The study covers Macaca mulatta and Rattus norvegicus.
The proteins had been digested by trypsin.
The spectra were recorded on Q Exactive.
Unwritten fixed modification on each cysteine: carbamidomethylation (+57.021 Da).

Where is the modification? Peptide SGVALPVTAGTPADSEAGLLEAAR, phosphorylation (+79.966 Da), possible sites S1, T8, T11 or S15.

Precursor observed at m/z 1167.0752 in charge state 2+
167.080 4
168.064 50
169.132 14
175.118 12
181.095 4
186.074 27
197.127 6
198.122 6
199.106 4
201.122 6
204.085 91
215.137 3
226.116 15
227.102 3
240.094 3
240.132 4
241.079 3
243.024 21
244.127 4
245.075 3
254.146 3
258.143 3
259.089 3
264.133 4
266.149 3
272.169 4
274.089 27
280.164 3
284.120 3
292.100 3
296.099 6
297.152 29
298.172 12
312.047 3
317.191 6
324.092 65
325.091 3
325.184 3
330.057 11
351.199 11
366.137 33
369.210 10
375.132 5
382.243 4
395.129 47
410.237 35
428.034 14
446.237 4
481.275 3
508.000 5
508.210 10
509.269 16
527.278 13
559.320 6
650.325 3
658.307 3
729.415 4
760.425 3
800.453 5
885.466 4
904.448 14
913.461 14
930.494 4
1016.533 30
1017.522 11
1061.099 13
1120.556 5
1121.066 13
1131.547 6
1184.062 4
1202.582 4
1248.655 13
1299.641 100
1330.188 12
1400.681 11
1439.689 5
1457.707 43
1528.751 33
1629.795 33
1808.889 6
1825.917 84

There is a fit between b3 at 324.092, b4 at 395.129 and y19 at 1825.917 and S1, and none between b3 at 324.092, b4 at 395.129 and y19 at 1825.917 and T8. Evidence: b3 at 324.092, b4 at 395.129 and y19 at 1825.917. Fits S1. Does not fit T11. The observation of b3 at 324.092, y13 at 1299.641 and y19 at 1825.917 is consistent with S1 and inconsistent with S15. The modification resides on S1; written in full, S[Phospho]GVALPVTAGTPADSEAGLLEAAR.

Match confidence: 99%
Identified fragments:
169.132 internal-PV-CO
175.118 y1
181.095 internal-TP-H2O
197.127 internal-PV
199.106 internal-TP
201.122 internal-VT
226.116 b3-H3PO4
280.164 internal-PVT-H2O
284.120 internal-PAD
296.099 a3
297.152 b4-H3PO4
298.172 internal-PVT
317.191 y3
324.092 b3
369.210 internal-PVTA
395.129 b4
410.237 b5-H3PO4
446.237 y4
508.210 b5
527.278 internal-PVTAGT
559.320 y5
650.325 y13++
729.415 y7
800.453 y8
904.448 y19-H2O++
913.461 y19++
1016.533 y10
1131.547 b12
1202.582 b13
1299.641 y13
1400.681 y14
1439.689 y15-H2O
1457.707 y15
1528.751 y16
1629.795 y17
1808.889 y19-NH3
1825.917 y19